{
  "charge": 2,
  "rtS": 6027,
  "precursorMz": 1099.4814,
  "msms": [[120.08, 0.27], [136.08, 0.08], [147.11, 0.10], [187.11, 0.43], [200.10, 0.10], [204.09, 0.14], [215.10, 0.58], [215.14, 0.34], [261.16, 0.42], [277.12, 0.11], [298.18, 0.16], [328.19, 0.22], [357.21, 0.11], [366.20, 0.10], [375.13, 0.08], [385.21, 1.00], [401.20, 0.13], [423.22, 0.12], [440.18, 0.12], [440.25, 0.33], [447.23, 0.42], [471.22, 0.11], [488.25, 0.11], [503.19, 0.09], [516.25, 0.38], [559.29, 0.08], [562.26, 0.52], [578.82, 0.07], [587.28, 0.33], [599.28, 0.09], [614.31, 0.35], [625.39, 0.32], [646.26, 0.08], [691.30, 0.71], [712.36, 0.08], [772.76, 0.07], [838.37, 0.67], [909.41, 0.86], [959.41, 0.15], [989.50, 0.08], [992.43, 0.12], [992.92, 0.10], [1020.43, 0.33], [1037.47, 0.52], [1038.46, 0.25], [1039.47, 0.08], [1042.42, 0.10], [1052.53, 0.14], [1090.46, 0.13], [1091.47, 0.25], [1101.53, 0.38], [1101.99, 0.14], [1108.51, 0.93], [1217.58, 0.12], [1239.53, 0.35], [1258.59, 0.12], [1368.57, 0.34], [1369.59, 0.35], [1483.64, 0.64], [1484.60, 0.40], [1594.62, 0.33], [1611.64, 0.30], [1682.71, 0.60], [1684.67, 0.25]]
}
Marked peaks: {"147.11": "y_1+ +K", "261.16": "y_2+ +N", "447.23": "y_3+ +W", "562.26": "y_4+ +D", "691.30": "y_5+ +E", "838.37": "y_6+ +F", "909.41": "y_7+ +A", "1037.47": "y_8+ +Q", "1108.51": "y_9+ +A", "1239.53": "y_10+ +M", "1368.57": "y_11+ +E", "1483.64": "y_12+ +D", "1682.71": "y_14+ +AQ", "992.43": "y_17++ +LGM", "215.10": "b_2+ +DV", "328.19": "b_3+ +L", "385.21": "b_4+ +G", "516.25": "b_5+ +M", "587.28": "b_6+ +A", "959.41": "b_9+ +QDE", "1090.46": "b_10+ +M", "1020.43": "y_8-NH3+", "1091.47": "y_9-NH3+", "1594.62": "y_13-NH3+", "187.11": "a_2+", "357.21": "a_4+", "488.25": "a_5+", "559.29": "a_6+", "200.10": "internal AQ", "277.12": "internal FE", "120.08": "imm(F)"}
Candidate sequences:
1) DVLGMAQDEMAQAFEDWNK (99%)
Modified residues: none | Calculated mass: 2196.9456 Da | Mass error: +1.2 ppm | Matched intensity: 68% | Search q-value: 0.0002

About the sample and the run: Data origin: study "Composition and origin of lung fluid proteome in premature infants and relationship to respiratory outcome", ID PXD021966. The sample was taken from Homo sapiens. The sample: material: tracheal aspirate; clinical group: intubated premature infant with lung injury. Protein digestion was performed with trypsin. Instrument: Q Exactive (fragmentation by HCD).